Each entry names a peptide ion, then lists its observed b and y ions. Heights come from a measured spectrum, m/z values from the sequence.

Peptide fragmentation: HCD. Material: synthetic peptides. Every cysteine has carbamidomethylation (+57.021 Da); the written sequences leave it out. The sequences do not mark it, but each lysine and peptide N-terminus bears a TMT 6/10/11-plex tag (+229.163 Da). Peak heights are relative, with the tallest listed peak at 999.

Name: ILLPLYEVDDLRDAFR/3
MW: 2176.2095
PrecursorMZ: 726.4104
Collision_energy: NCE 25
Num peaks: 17
175.119 200 y(1)
343.254 133 b(1)
389.222 999 y(6)++
393.224 466 y(3)
446.735 466 y(7)++
456.338 67 b(2)
553.783 266 y(9)++
569.422 200 b(3)
779.559 200 b(5)
804.904 200 y(13)++
861.446 67 y(14)++
893.003 799 b(13)++
917.989 266 y(15)++
1002.056 266 b(15)++
1071.665 133 b(7)
1285.760 200 b(9)
1400.787 333 b(10)

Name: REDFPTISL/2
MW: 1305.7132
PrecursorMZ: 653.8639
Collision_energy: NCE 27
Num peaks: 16
132.102 50 y(1)
219.134 370 y(2)
332.218 60 y(3)
386.271 20 b(1)
389.208 90 b(4)++
437.735 100 b(5)++
488.258 400 b(6)++
515.314 30 b(2)
530.318 180 y(5)
544.801 999 b(7)++
588.317 939 b(8)++
630.341 829 b(3)
677.387 509 y(6)
777.409 160 b(4)
975.510 110 b(6)
1088.594 130 b(7)

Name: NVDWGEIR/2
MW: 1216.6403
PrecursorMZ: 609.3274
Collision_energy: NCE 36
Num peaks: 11
175.119 549 y(1)
288.203 849 y(2)
344.213 240 b(1)
443.282 130 b(2)
558.308 839 b(3)
660.346 999 y(5)
744.388 120 b(4)
801.409 210 b(5)
874.442 130 y(7)
930.452 659 b(6)
1043.536 60 b(7)

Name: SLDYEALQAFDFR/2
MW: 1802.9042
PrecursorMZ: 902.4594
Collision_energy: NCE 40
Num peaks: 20
175.119 240 y(1)
317.202 200 b(1)
322.187 999 y(2)
430.286 70 b(2)
437.214 30 y(3)
545.313 450 b(3)
584.283 10 y(4)
655.320 30 y(5)
708.377 130 b(4)
783.378 20 y(6)
837.419 300 b(5)
896.462 20 y(7)
908.456 270 b(6)
967.500 70 y(8)
1021.540 80 b(7)
1096.542 20 y(9)
1149.599 30 b(8)
1259.605 100 y(10)
1374.632 20 y(11)
1487.717 10 y(12)

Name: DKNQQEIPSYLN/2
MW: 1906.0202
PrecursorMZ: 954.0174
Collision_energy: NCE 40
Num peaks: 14
133.061 60 y(1)
246.145 50 y(2)
345.197 160 b(1)
593.293 40 y(5)
601.333 999 b(6)++
657.875 190 b(7)++
702.455 30 b(2)
706.401 20 b(8)++
749.917 20 b(9)++
816.498 60 b(3)
944.557 80 b(4)
1072.615 100 b(5)
1201.658 170 b(6)
1314.742 20 b(7)

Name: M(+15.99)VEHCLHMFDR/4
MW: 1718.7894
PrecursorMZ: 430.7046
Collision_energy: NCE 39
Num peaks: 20
175.119 949 y(1)
290.146 230 y(2)
353.160 230 y(5)++
371.691 180 b(4)++
372.501 50 y(8)+++
377.206 480 b(1)
409.703 20 y(6)++
437.214 999 y(3)
451.707 120 b(5)++
476.274 210 b(2)
489.718 70 y(7)++
508.249 20 b(6)++
558.247 80 y(8)++
568.255 839 y(4)
605.317 200 b(3)
705.314 320 y(5)
742.376 70 b(4)
818.398 130 y(6)
902.406 30 b(5)
978.428 140 y(7)

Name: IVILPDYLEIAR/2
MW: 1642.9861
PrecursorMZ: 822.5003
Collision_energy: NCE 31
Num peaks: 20
175.119 260 y(1)
246.156 40 y(2)
343.254 999 b(1)
359.240 230 y(3)
442.323 829 b(2)
488.283 30 y(4)
555.407 799 b(3)
601.367 20 y(5)
668.491 919 b(4)
764.430 869 y(6)
879.457 20 y(7)
880.570 519 b(6)
976.510 799 y(8)
1043.634 130 b(7)
1089.594 390 y(9)
1156.718 50 b(8)
1202.678 450 y(10)
1285.760 150 b(9)
1301.746 729 y(11)
1469.882 60 b(11)

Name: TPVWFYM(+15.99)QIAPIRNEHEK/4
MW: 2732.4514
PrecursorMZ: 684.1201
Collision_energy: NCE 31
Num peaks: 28
321.692 30 y(3)++
331.218 70 b(1)
376.276 90 y(1)
417.905 30 y(8)+++
441.584 30 y(9)+++
479.279 10 y(10)+++
505.318 70 y(2)
521.286 30 y(6)++
521.965 20 y(11)+++
527.339 270 b(3)
570.977 100 y(12)+++
625.331 110 y(13)+++
626.354 529 y(8)++
642.377 50 y(3)
661.873 999 y(9)++
674.354 60 y(14)+++
713.418 470 b(4)
718.415 549 y(10)++
782.444 539 y(11)++
855.962 280 y(12)++
860.487 599 b(5)
885.463 20 y(5)
937.493 130 y(13)++
1011.027 40 y(14)++
1023.550 220 b(6)
1046.548 20 b(15)++
1170.586 70 b(7)
1298.644 30 b(8)

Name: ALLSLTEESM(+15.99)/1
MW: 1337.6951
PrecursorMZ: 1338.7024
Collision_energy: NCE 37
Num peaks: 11
166.053 20 y(1)
253.085 30 y(2)
301.207 549 b(1)
414.291 889 b(2)
527.375 809 b(3)
614.407 999 b(4)
727.492 380 b(5)
828.539 330 b(6)
957.582 360 b(7)
1086.624 190 b(8)
1173.656 100 b(9)

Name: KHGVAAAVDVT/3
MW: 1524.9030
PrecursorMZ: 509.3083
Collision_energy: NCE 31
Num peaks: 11
110.071 20 Imm-H
120.066 80 y(1)
219.134 30 y(2)
440.792 30 b(4)++
470.248 10 y(10)++
476.311 50 b(5)++
511.829 130 b(6)++
547.348 290 b(7)++
596.882 100 b(8)++
654.395 999 b(9)++
703.930 40 b(10)++

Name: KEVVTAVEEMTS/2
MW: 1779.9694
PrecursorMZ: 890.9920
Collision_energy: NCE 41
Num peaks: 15
104.052 50 Imm-M
106.050 20 y(1)
207.098 110 y(2)
543.850 999 b(6)++
587.428 120 b(1)
593.384 340 b(7)++
657.905 250 b(8)++
716.471 230 b(2)
722.427 70 b(9)++
815.539 180 b(3)
914.608 140 b(4)
1015.655 120 b(5)
1086.692 110 b(6)
1185.761 40 b(7)
1314.803 20 b(8)

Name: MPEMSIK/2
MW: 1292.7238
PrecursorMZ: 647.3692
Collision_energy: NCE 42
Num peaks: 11
361.211 939 b(1)
376.276 999 y(1)
489.360 330 y(2)
576.392 390 y(3)
587.306 280 b(3)
707.432 300 y(4)
718.347 90 b(4)
805.379 170 b(5)
836.475 120 y(5)
918.463 40 b(6)
933.528 529 y(6)

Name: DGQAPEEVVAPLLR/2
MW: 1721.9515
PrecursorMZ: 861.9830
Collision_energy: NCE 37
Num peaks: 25
175.119 639 y(1)
288.203 70 y(2)
345.197 470 b(1)
384.261 30 y(7)++
401.287 20 y(3)
402.219 250 b(2)
498.340 310 y(4)
530.277 999 b(3)
569.377 200 y(5)
601.314 929 b(4)
668.445 120 y(6)
698.367 30 b(5)
767.514 280 y(7)
827.410 200 b(6)
896.556 230 y(8)
956.452 539 b(7)
1025.599 50 y(9)
1055.521 360 b(8)
1122.652 759 y(10)
1154.589 240 b(9)
1193.689 270 y(11)
1225.626 210 b(10)
1321.747 40 y(12)
1378.769 460 y(13)
1435.763 30 b(12)

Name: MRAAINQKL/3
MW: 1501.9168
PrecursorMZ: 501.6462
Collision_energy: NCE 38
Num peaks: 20
132.102 120 y(1)
259.160 360 b(2)++
294.678 120 b(3)++
330.197 280 b(4)++
361.211 160 b(1)
386.739 120 b(5)++
443.760 400 b(6)++
489.360 999 y(2)
507.789 440 b(7)++
517.312 80 b(2)
588.349 80 b(3)
617.418 280 y(3)
659.386 160 b(4)
686.418 40 b(8)++
731.461 719 y(4)
772.470 160 b(5)
844.545 120 y(5)
886.513 200 b(6)
915.582 40 y(6)
1014.572 160 b(7)